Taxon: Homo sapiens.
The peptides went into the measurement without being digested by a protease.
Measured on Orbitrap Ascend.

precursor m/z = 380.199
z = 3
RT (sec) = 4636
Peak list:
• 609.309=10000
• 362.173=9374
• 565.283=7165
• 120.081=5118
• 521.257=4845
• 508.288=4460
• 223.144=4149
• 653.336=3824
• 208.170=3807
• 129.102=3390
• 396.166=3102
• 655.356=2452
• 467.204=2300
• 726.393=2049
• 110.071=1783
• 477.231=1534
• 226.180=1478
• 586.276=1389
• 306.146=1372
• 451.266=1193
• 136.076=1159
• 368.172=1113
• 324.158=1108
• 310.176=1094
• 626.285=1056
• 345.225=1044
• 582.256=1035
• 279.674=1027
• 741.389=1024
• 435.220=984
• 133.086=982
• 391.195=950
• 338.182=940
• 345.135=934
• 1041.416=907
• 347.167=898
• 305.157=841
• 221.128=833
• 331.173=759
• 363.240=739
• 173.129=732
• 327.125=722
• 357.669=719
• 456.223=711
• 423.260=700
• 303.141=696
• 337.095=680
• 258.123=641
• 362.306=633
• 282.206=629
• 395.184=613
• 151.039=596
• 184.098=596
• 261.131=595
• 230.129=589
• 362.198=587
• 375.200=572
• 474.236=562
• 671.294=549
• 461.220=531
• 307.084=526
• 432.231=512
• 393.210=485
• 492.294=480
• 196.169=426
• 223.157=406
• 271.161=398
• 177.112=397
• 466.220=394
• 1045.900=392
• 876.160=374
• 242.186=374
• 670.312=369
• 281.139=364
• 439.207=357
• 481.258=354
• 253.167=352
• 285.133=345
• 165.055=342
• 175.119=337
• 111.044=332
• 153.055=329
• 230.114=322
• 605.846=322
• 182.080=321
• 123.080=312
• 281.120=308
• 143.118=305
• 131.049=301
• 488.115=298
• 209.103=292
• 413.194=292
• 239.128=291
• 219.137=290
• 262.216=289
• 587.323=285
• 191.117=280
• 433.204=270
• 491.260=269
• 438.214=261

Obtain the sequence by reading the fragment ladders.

Converting the precursor at m/z 380.199 (3+) to neutral mass gives 1137.575 Da.

Starting from water plus a proton (19.018), the y series reads from the C-terminus:
y1 182.080: +163.062 = Y
y2 338.182: +156.102 = R
y3 451.266: +113.084 = L/I
y4 508.288: +57.022 = G
y5 655.356: +147.068 = F
y6 726.393: +71.037 = A
MH+ - last y ion: 412.19 = an unresolved gap

So far the sequence reads [412.19]AFGLRY, with masses in place of the unread parts. L = Leu or Ile.

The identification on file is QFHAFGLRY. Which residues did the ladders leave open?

QFH accounts for the 412.19 gap (calc. 412.186).
Peptide mass: 1137.572 Da (calculated).

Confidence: confident, 99%
Peak assignments: 110.071 (imm(H)), 120.081 (imm(F)), 136.076 (imm(Y)), 182.080 (y1), 258.123 (b2-H2O), 338.182 (y2), 395.184 (b3-H2O), 396.166 (b3-NH3), 413.194 (b3), 432.231 (y7 2+), 451.266 (y3), 466.220 (b4-H2O), 467.204 (b4-NH3), 491.260 (y4-NH3), 508.288 (y4), 655.356 (y5), 670.312 (b6-H2O), 671.294 (b6-NH3), 726.393 (y6)